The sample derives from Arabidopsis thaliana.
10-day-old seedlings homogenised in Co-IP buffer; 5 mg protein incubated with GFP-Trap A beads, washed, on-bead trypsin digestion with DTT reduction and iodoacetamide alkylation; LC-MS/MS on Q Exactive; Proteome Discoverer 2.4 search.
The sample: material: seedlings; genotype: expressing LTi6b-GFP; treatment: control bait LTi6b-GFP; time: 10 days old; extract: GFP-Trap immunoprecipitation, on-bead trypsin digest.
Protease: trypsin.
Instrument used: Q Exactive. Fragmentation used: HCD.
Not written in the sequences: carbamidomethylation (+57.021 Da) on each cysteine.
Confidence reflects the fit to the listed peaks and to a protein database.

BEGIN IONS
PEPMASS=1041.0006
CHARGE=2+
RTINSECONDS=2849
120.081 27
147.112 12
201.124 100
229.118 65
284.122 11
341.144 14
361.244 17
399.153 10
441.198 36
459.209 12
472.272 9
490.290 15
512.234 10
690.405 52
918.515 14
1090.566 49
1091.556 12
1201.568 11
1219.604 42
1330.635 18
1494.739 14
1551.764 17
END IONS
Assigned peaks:
mz,ion
120.081,Imm-F
147.112,y1
201.124,a2
229.118,b2
361.244,y3
441.198,b4-H2O
459.209,b4
472.272,y4-H2O
490.290,y4
512.234,b5-H2O
690.405,y6
918.515,y8
1090.566,y10
1219.604,y11
1330.635,y12-NH3
1494.739,y13
1551.764,y14
Proposed peptide: DIETAGFQEGDEVSLETLK (prob. 99%)
Calculated mass: 2079.9848 Da; Matched intensity: 90%; Cleavages seen: 11 of 18; Taxon: Arabidopsis thaliana; Precursor neutral mass: 2079.987 Da